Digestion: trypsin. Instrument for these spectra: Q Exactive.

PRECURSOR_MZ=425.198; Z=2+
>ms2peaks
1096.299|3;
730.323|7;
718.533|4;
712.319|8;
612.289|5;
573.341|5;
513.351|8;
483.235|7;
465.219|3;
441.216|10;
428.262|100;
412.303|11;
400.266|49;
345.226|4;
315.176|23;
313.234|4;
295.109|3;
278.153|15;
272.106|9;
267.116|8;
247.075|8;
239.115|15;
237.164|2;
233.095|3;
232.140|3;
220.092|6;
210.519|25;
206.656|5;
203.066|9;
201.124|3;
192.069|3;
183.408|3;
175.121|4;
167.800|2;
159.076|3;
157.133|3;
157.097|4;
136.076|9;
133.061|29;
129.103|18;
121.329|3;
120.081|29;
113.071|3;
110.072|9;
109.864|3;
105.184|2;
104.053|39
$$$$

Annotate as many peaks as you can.
110.072 (imm. H), 120.081 (imm. F), 133.061 (y1), 203.066 (y2-NH3), 220.092 (y2), 239.115 (b2), 465.219 (b4-H2O), 483.235 (b4), 612.289 (b5-H2O)

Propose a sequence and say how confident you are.
HTPFFSN (very strong)

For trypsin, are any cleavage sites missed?
There are none.

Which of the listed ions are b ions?
b2 and b4.

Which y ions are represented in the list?
y1 and y2.